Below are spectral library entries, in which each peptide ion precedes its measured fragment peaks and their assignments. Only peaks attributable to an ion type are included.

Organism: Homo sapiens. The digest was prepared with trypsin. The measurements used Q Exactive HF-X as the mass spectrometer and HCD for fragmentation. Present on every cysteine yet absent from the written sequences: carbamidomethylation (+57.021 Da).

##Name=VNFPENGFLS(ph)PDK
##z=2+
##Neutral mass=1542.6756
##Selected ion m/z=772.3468
m/z|相対強度|帰属
214.119|100.00|b2
227.103|5.66|internal PE
341.184|3.11|y3-H2O
359.194|10.97|y3
361.188|9.98|b3
428.214|8.48|y4-H3PO4
526.191|6.32|y4
541.300|10.61|y5-H3PO4
543.268|31.98|y10-H3PO4++
592.256|12.83|y10++
616.802|18.51|y11-H3PO4++
665.789|7.37|y11++
745.390|10.69|y7-H3PO4
843.367|5.53|y7
859.435|11.86|y8-H3PO4
957.413|9.71|y8
988.474|10.84|y9-H3PO4
1085.528|69.29|y10-H3PO4
1183.506|37.50|y10
1232.596|11.44|y11-H3PO4
1330.586|4.49|y11
//
Reliability: very strong